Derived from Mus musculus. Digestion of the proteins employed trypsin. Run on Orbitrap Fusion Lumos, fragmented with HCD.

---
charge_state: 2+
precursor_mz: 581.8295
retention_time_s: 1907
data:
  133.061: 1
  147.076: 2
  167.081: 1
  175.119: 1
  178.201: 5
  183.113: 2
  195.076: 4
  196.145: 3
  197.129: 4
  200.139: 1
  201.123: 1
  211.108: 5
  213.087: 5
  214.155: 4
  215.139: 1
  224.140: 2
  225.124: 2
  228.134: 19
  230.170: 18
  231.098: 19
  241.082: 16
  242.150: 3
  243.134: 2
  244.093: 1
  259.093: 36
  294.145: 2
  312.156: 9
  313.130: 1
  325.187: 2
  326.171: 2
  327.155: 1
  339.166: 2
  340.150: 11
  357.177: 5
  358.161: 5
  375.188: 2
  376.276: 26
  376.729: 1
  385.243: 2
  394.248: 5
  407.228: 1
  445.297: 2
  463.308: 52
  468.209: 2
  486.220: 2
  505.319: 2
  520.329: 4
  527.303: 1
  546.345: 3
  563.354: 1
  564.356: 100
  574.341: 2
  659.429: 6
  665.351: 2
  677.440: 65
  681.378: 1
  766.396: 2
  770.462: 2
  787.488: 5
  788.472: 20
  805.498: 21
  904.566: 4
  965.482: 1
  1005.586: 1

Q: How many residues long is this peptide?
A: The peptide is 8 residues long.

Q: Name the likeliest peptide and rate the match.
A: EEVQLTSK[TMT6plex] (confidence 99%)

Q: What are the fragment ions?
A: {"197.129": "int. LT-H2O", "200.139": "int. VQ-CO", "214.155": "int. QL-CO", "215.139": "int. LT", "228.134": "int. VQ", "230.170": "cleaved tag", "231.098": "a2+", "241.082": "b2-H2O+", "242.150": "int. QL", "259.093": "b2+", "339.166": "int. EVQ-H2O", "340.150": "b3-H2O+", "357.177": "int. EVQ", "358.161": "b3+", "376.276": "y1+", "394.248": "y5-H2O++", "445.297": "y2-H2O+", "463.308": "y2+", "468.209": "b4-H2O+", "486.220": "b4+", "546.345": "y3-H2O+", "564.356": "y3+", "659.429": "y4-H2O+", "677.440": "y4+", "787.488": "y5-H2O+", "788.472": "y5-NH3+", "805.498": "y5+", "904.566": "y6+"}

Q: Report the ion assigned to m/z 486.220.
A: The peak at m/z 486.220 belongs to b4+, i.e. the first 4 residues (EEVQ), charge 1+.

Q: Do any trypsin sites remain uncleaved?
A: No site was missed.

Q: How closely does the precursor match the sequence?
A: Error in ppm: 0.0 (calculated m/z 581.8295).